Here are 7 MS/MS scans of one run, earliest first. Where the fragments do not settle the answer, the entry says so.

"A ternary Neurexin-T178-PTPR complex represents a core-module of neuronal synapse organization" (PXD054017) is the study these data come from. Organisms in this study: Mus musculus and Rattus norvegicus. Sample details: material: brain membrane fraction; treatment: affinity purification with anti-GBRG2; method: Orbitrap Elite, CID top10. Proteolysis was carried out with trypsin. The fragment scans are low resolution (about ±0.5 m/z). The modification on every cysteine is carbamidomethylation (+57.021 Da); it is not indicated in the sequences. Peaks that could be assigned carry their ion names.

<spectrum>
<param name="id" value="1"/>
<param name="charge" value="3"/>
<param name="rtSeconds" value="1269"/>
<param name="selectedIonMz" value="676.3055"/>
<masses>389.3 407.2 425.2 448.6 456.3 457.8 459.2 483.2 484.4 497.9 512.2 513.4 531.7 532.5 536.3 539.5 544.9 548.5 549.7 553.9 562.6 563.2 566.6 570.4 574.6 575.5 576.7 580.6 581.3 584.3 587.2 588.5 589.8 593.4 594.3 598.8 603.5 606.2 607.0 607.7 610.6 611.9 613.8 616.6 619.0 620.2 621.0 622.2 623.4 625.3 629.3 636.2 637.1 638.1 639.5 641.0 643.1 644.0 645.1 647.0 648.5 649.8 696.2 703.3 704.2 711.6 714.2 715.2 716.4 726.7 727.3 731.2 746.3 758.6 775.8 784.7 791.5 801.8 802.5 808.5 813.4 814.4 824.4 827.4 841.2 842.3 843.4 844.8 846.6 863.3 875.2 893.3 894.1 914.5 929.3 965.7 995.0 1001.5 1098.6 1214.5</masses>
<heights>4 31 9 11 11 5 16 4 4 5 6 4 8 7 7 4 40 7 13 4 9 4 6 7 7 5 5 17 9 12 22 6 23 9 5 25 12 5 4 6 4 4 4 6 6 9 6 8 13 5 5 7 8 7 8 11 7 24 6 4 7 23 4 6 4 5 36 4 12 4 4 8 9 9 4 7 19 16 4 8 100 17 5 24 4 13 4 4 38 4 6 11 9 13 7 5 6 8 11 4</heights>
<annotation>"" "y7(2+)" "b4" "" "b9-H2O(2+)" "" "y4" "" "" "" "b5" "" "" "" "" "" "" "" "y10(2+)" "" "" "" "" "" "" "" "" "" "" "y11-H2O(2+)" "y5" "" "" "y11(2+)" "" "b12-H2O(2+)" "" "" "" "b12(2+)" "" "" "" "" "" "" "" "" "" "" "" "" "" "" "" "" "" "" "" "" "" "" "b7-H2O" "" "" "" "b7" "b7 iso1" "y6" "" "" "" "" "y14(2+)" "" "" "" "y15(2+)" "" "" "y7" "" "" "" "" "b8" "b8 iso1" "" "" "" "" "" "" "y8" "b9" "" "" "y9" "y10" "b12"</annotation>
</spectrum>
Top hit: [+27.9949]-GSDHSSDKSPSTPEQGVQR 75%; else GS[+27.9949]DHSSDKSPSTPEQGVQR 10%
These differ only in where the modification sits.

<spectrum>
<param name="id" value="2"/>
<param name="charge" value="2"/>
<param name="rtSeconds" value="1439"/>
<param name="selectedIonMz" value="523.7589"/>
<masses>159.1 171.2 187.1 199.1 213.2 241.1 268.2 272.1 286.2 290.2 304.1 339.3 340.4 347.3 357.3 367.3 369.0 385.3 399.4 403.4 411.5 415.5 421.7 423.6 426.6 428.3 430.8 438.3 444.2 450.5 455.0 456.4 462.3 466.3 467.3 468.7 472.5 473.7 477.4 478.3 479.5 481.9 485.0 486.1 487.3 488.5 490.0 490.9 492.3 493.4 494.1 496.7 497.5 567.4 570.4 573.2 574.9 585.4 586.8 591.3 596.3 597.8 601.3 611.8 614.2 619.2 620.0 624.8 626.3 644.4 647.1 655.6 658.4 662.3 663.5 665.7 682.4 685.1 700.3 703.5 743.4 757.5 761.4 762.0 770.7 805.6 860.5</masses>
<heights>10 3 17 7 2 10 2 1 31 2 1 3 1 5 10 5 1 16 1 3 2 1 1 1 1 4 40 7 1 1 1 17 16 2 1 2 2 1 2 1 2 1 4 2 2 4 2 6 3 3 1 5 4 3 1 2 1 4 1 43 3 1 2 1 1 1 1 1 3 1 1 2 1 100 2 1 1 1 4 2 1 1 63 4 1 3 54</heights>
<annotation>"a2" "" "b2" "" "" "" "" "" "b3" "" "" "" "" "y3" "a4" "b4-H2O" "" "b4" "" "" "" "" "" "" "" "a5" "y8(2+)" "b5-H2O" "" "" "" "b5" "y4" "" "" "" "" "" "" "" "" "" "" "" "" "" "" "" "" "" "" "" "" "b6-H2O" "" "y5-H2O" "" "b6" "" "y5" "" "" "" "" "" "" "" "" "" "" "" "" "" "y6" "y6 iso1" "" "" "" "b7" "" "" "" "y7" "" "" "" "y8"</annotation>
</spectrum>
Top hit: SVVVAEDGS[+27.9949]R 90%
Mods: formylation on S9
Theoretical neutral mass: 1045.5040 Da
Share of listed intensity explained: 77%
Bond coverage: 6 of 9
Residues whose order the peaks leave open: S1-V2, G8-R10

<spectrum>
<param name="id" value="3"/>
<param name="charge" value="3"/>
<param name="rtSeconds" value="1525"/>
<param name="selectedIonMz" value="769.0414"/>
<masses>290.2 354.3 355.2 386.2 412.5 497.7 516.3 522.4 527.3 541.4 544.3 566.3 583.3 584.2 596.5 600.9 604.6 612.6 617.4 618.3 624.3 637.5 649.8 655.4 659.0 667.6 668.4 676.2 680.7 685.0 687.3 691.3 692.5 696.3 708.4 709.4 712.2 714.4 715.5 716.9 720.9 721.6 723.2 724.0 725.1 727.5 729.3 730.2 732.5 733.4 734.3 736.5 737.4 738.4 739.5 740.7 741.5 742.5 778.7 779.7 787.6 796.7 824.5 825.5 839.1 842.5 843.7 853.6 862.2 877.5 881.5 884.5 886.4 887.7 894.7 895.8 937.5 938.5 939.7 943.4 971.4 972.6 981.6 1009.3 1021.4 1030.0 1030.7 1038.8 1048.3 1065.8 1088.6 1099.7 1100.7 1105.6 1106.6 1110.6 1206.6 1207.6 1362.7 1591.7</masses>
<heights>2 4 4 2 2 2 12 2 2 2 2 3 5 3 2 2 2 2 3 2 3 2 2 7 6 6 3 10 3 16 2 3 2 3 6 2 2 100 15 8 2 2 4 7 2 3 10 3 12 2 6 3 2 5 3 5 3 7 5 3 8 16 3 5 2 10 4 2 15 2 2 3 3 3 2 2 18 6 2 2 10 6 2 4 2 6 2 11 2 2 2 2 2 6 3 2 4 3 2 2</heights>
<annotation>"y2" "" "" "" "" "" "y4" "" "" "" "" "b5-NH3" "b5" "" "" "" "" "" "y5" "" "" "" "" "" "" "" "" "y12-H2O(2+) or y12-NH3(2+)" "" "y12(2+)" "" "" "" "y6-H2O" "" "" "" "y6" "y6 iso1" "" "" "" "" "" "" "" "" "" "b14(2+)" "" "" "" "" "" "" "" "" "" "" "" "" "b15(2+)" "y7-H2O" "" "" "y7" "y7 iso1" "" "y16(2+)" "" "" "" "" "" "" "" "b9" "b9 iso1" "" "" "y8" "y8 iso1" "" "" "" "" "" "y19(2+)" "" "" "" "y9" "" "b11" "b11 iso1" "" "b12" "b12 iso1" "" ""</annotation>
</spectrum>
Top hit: TKPQQPAGEPATQEQPTPES[+27.9949]R 85%
Mods: formylation on S20
Theoretical neutral mass: 2304.0982 Da
Share of listed intensity explained: 56%
Bond coverage: 11 of 20
Residues whose order the peaks leave open: T1-K2, P3-Q5, P6-E9, P10-A11, P18-E19, S20-R21

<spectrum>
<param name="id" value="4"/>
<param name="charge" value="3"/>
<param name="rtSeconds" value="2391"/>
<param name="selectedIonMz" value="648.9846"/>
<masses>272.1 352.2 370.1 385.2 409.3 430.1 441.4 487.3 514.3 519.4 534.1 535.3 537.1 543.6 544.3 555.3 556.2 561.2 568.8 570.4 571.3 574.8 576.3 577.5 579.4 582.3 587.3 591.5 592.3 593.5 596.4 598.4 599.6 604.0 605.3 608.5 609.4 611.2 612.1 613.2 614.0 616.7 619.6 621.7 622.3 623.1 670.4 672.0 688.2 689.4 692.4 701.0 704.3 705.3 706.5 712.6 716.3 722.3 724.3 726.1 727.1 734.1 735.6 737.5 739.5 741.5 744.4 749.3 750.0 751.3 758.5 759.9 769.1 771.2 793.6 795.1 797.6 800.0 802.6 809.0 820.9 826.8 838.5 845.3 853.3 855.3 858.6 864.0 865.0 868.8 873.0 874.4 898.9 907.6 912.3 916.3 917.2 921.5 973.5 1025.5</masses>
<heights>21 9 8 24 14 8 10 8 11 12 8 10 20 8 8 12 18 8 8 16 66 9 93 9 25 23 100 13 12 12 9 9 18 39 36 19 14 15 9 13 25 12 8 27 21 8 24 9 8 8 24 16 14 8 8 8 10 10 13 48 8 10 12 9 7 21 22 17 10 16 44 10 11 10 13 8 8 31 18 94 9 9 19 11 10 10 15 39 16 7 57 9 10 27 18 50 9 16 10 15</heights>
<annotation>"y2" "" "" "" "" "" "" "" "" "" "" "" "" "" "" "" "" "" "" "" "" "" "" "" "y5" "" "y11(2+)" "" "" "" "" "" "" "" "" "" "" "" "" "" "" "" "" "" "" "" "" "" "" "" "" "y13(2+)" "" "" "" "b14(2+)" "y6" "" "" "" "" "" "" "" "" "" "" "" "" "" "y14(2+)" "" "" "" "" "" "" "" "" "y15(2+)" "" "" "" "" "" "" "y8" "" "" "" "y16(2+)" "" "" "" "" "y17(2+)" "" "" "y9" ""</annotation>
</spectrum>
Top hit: ISQTS[+27.9949]QVSIDAAHGYSPR 45%; else ISQT[+27.9949]SQVSIDAAHGYSPR 25%; else ISQTSQVS[+27.9949]IDAAHGYSPR 15%
These differ only in where the modification sits.

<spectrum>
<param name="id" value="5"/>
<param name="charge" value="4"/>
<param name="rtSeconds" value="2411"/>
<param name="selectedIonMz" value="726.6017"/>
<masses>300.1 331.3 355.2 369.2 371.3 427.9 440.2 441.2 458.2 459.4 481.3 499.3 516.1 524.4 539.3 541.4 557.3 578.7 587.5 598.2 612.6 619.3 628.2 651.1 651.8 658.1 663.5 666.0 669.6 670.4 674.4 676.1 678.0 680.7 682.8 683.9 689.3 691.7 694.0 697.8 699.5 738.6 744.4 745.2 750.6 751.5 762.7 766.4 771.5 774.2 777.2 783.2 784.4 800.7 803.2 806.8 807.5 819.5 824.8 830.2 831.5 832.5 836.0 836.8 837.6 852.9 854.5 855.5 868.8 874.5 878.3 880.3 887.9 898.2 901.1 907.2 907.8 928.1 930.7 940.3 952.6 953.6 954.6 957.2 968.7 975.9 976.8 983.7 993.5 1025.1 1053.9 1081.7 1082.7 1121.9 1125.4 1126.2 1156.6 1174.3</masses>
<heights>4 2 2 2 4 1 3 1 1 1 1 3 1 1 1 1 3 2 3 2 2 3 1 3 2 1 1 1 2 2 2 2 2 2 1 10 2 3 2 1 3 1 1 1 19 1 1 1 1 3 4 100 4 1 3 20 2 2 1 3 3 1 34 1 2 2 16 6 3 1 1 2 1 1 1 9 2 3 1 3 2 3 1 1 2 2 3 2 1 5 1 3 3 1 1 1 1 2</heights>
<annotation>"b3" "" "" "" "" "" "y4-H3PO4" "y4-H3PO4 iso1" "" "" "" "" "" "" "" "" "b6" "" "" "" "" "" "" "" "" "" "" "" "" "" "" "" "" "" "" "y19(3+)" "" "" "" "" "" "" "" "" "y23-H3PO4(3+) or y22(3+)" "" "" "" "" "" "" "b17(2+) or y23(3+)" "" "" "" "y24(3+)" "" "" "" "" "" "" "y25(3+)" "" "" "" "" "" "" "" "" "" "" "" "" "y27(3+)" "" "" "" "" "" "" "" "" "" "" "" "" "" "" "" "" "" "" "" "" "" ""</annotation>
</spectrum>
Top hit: LADVSAPSGGPPPPHSPYSGPPSRGS[+79.9663]PVR 30%; else LADVSAPSGGPPPPHSPYSGPPS[+79.9663]RGSPVR 15%; else LADVSAPSGGPPPPHSPY[+79.9663]SGPPSRGSPVR 5%; else LADVSAPSGGPPPPHS[+79.9663]PYSGPPSRGSPVR 5%
These differ only in where the modification sits.

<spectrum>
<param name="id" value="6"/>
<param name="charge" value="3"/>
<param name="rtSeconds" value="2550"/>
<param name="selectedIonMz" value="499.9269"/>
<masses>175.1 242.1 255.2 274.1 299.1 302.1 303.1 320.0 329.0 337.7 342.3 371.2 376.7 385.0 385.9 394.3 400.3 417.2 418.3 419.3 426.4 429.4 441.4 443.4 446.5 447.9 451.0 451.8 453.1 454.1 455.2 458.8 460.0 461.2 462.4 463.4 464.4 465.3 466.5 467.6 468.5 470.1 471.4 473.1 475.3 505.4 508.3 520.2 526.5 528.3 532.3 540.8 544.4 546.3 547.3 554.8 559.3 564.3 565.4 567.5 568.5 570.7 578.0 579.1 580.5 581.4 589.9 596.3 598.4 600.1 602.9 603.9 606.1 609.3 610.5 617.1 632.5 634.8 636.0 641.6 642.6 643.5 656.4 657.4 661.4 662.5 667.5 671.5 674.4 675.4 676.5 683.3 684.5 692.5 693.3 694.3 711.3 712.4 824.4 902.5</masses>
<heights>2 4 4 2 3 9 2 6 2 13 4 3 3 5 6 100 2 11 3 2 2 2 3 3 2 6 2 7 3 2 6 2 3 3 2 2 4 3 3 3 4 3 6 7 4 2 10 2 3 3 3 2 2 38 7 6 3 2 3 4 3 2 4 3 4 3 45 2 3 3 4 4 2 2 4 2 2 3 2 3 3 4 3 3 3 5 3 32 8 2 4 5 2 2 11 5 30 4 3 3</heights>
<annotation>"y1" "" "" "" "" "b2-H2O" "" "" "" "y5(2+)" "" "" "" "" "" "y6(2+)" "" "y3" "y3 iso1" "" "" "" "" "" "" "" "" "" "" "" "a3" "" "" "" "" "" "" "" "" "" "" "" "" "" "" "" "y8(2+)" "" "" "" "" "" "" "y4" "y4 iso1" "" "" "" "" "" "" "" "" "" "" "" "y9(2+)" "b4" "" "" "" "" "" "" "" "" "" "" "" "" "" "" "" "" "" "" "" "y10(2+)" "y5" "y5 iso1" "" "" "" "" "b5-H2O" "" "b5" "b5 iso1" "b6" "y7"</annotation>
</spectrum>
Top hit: [+27.9949]-KYYLDLKENQR 85%; else K[+27.9949]YYLDLKENQR 5%
These differ only in where the modification sits.
Mods: formylation on the N-terminus
Theoretical neutral mass: 1496.7623 Da
Share of listed intensity explained: 57%
Bond coverage: 9 of 10
Residues whose order the peaks leave open: N9-Q10

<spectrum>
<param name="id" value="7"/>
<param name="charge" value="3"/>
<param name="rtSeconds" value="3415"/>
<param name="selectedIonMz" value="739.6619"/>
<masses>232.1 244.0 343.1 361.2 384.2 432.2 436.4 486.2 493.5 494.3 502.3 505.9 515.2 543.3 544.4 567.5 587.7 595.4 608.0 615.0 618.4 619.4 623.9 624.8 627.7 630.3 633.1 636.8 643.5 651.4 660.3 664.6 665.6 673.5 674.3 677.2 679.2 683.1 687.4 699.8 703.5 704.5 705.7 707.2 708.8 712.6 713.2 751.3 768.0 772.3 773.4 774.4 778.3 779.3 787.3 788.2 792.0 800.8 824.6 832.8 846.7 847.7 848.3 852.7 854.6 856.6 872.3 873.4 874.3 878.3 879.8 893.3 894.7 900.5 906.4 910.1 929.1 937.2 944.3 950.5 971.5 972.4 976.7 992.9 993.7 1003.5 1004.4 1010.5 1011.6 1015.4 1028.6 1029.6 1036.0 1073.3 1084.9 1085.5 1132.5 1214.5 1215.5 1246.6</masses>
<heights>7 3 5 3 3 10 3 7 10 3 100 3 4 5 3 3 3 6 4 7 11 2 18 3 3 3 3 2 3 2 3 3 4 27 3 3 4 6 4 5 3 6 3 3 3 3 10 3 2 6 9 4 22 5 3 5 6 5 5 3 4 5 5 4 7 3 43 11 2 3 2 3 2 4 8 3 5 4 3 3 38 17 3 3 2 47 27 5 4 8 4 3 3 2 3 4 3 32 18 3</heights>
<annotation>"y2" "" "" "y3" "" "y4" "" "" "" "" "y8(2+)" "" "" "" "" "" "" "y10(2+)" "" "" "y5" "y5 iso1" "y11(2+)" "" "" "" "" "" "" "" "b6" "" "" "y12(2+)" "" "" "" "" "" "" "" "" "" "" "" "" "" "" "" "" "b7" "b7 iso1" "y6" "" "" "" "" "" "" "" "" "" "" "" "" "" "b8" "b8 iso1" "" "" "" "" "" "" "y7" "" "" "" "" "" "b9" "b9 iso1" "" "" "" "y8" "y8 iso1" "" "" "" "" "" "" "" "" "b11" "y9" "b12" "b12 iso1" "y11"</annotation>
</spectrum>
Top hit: TPN[+0.9840]GCELVVGGEPQCWAEGR 90%
Mods: deamidation on N3
Theoretical neutral mass: 2215.9627 Da
Share of listed intensity explained: 62%
Bond coverage: 13 of 19
Residues whose order the peaks leave open: T1-E6, G19-R20